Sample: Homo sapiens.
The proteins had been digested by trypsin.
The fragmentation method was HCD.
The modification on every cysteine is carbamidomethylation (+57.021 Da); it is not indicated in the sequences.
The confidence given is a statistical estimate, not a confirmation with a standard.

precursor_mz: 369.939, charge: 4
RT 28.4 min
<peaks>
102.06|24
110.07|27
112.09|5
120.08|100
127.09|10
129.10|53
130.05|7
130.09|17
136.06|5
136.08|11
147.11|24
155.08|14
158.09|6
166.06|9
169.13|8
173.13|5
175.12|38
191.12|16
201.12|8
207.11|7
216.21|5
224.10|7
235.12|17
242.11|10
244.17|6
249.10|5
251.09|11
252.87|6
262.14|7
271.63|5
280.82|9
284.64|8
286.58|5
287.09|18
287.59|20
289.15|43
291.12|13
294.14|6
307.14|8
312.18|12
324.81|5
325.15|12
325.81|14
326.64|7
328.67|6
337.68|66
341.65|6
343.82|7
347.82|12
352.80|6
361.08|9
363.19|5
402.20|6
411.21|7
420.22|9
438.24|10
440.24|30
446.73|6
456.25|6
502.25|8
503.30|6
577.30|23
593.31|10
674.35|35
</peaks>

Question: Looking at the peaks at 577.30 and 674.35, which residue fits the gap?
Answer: Spacing 97.05 -> proline (P), residue mass 97.05.

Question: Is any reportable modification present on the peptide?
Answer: No, there is none to report.

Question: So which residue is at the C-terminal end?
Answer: Arginine, i.e. R.

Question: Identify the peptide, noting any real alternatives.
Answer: IPGSTEAFPHQHR, 0.99

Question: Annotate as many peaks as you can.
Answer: E immonium (102.06) | H immonium (110.07) | R-NH3 immonium (112.09) | F immonium (120.08) | internal-PG-CO (127.09) | internal-PG (155.08) | y1-NH3+ (158.09) | y1+ (175.12) | internal-PGS-H2O (224.10) | internal-PH (235.12) | internal-PGS (242.11) | y4++ (289.15) | y2+ (312.18) | y5++ (337.68) | y6++ (411.21) | b5-H2O+ (438.24) | y3+ (440.24) | y7++ (446.73) | b5+ (456.25) | y8-H2O++ (502.25) | y4+ (577.30) | y5+ (674.35)

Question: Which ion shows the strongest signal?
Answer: m/z 120.08 is assigned as F immonium, that is, the immonium ion of phenylalanine.

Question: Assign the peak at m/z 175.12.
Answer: m/z 175.12 is labelled y1+, which refers to the last residue (R), charge 1+.